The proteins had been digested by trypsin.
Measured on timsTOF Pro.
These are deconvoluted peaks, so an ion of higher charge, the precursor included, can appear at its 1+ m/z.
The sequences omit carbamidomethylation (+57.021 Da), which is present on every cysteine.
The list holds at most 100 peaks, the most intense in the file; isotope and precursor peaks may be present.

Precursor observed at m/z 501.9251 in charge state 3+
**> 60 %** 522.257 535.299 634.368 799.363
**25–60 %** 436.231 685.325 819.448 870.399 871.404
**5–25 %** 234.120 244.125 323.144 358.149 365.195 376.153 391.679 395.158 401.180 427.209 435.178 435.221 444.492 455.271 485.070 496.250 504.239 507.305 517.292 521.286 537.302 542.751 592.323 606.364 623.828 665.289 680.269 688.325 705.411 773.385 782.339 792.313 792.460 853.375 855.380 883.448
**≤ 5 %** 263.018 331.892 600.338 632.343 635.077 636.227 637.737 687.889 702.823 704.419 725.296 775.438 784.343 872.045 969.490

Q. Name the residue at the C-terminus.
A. That is lysine (K).

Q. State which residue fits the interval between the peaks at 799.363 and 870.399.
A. The two peaks differ by 71.036; this matches alanine (A), residue mass 71.037.

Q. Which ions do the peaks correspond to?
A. internal-HGGA = 323.144, b4 = 365.195, internal-PYD = 376.153, b5 = 436.231, p-NH3^3+ = 496.250, a6 = 507.305, b6-H2O = 517.292, y4 = 522.257, b6 = 535.299, b7 = 634.368, y5 = 685.325, b8 = 705.411, y6-NH3 = 782.339, y6 = 799.363, b9 = 819.448, y7-NH3 = 853.375, y7 = 870.399, y7 13C = 871.404

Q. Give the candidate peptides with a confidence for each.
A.
1. LHGGAVVANYPYDK - 99%

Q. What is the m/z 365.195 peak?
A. m/z 365.195 is labelled b4, which refers to the first 4 residues (LHGG), charge 1+.

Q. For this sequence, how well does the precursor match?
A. That is an error of +1.1 ppm, since the calculated m/z is 501.9245.